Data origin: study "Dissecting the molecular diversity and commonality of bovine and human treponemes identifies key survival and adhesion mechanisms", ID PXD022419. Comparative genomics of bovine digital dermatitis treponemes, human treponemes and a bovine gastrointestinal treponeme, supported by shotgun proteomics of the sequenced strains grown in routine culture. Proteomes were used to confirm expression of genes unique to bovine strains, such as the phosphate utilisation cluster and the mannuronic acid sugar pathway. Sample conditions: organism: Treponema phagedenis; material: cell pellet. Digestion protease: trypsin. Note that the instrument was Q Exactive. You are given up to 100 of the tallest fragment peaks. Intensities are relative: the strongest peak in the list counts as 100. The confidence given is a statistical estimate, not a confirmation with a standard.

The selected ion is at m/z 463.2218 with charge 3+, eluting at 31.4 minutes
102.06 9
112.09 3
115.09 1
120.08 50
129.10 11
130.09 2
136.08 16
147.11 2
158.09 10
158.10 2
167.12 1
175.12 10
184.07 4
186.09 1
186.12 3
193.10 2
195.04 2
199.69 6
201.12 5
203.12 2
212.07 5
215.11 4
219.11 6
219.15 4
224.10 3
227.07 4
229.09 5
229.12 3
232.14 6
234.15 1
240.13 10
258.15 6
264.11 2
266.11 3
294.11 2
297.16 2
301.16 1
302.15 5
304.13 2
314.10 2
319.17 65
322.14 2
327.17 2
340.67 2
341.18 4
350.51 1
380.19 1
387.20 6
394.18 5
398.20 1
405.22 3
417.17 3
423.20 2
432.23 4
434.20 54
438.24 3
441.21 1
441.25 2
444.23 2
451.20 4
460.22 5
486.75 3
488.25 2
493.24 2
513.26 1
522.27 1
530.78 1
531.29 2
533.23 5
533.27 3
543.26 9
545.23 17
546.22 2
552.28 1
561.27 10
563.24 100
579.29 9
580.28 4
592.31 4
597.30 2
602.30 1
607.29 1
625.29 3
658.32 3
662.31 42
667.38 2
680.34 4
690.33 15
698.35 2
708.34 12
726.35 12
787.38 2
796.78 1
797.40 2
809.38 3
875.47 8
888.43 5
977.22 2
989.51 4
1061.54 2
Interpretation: EKGYTFVEDSGR (near certain)
Mods: none | Monoisotopic mass: 1386.6416 Da | Intensity explained: 68% | Backbone bonds with an ion: 8 of 11 | From protein: Carbamate kinase (yqeA, A0A0B7GV03) | Location: 144-155 | Neutral mass: 1386.644 Da | Residues whose order the peaks leave open: E1-K2, G3-T5
What each peak is: a1+ 102.06; Imm-R-NH3 112.09; Imm-F 120.08; Imm-Y 136.08; y1-NH3+ 158.09; y1+ 175.12; int. KG 186.12; int. VE-CO 201.12; y2-NH3+ 215.11; int. VE 229.12; y2+ 232.14; b2-H2O+ 240.13; b2+ 258.15; b3-H2O+ 297.16; y3-H2O+ 301.16; y3-NH3+ 302.15; int. GYT-H2O 304.13; y3+ 319.17; int. GYT 322.14; y4-NH3+ 417.17; y4+ 434.20; b4-H2O+ 460.22; y5-H2O+ 545.23; y5-NH3+ 546.22; b5-H2O+ 561.27; y5+ 563.24; y6+ 662.31; a6+ 698.35; b6-H2O+ 708.34; b6+ 726.35; y7+ 809.38